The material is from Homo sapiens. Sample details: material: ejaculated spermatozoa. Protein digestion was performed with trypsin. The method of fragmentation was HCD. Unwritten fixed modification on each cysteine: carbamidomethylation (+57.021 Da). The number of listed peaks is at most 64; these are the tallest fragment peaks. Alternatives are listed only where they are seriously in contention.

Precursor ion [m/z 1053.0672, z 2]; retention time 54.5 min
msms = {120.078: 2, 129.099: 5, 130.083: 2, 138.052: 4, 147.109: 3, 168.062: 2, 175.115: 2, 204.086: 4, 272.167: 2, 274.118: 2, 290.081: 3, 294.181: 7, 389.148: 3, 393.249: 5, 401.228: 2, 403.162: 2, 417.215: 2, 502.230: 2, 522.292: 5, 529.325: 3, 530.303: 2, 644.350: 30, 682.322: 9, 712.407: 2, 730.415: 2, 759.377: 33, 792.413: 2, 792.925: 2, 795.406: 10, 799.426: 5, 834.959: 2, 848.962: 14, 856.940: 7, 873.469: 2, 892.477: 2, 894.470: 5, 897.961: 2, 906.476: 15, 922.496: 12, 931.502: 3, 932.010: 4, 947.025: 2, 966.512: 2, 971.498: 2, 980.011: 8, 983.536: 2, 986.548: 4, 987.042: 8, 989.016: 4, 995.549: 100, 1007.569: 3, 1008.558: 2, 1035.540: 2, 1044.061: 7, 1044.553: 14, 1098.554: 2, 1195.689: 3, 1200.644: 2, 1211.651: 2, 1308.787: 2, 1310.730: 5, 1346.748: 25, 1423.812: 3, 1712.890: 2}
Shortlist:
* DPFRKDPNKLVLCEVFK	near certain
Matched intensity: 76%
From protein: Glutamine synthetase (GLUL, P15104)
Taxon: Homo sapiens
Order not shown by the fragments: F3-K5, P7-L10
Fragment annotation: 294.181 y2, 393.249 y3, 522.292 y4, 682.322 y5, 795.406 y6, 894.470 y7, 1346.748 y11, 947.025 y15++, 995.549 y16++, 644.350 b5, 759.377 b6, 1211.651 b10, 1310.730 b11, 1423.812 b12, 712.407 b12++, 1712.890 b14, 856.940 b14++, 906.476 b15++, 980.011 b16++, 986.548 y16-H2O++, 987.042 y16-NH3++, 897.961 b15-NH3++, 971.498 b16-NH3++, 1044.061 precursor-H2O++, 1044.553 precursor-NH3++, 290.081 internal CE, 389.148 internal CEV, 401.228 internal PFR, 403.162 internal LCE, 502.230 internal VLCE, 529.325 internal PFRK